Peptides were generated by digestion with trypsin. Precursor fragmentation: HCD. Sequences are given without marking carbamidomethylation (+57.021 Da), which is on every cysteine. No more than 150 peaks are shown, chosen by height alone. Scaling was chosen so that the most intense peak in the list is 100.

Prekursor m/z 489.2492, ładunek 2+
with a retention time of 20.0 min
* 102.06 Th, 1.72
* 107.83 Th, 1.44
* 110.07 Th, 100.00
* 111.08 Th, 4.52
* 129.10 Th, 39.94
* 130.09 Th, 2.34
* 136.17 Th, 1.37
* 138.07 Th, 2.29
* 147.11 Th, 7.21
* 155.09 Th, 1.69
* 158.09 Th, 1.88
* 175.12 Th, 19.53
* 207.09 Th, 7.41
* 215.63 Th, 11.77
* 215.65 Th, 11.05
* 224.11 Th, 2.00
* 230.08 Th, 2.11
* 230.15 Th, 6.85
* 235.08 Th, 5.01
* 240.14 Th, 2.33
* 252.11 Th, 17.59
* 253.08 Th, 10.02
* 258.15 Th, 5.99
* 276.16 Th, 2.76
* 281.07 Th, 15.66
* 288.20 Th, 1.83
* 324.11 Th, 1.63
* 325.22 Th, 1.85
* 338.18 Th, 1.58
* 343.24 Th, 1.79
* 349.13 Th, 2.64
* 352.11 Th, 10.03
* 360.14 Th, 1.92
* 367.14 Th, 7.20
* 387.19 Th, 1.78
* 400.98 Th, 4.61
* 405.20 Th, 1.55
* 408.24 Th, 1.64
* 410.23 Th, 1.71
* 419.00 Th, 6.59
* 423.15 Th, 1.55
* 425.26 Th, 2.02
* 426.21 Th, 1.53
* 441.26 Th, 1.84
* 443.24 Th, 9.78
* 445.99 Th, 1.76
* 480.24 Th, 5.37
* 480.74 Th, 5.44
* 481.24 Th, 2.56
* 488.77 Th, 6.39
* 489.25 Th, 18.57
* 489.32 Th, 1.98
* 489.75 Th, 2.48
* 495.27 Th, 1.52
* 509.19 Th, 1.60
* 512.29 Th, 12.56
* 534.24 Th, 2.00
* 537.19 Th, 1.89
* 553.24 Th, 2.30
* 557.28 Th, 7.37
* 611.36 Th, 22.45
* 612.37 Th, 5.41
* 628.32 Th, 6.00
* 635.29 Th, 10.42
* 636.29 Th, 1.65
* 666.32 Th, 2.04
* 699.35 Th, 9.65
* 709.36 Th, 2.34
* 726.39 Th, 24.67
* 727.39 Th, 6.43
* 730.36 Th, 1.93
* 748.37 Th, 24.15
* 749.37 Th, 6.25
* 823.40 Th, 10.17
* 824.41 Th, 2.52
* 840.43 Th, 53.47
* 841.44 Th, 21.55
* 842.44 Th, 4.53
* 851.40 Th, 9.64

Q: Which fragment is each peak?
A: 175.12 = y1 +R; 288.20 = y2 +L; 425.26 = y3 +H; 512.29 = y4 +S; 611.36 = y5 +V; 726.39 = y6 +D; 840.43 = y7 +N; 252.11 = b2 +HN; 367.14 = b3 +D; 553.24 = b5 +VS; 158.09 = y1-NH3; 408.24 = y3-NH3; 495.27 = y4-NH3; 709.36 = y6-NH3; 823.40 = y7-NH3; 235.08 = b2-NH3; 349.13 = b3-H2O; 224.11 = a2; 480.24 = precursor-H2O++; 480.74 = precursor-NH3++; 489.25 = precursor++; 230.08 = ND internal; 338.18 = SHL internal; 110.07 = imm H; 111.08 = imm H 13C; 481.24 = precursor-NH3++ 13C; 489.75 = precursor++ 13C; 612.37 = y5 13C; 727.39 = y6 13C; 824.41 = y7-NH3 13C; 841.44 = y7 13C; 842.44 = y7 13C2

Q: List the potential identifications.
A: HNDVSHLR [near certain, 99%]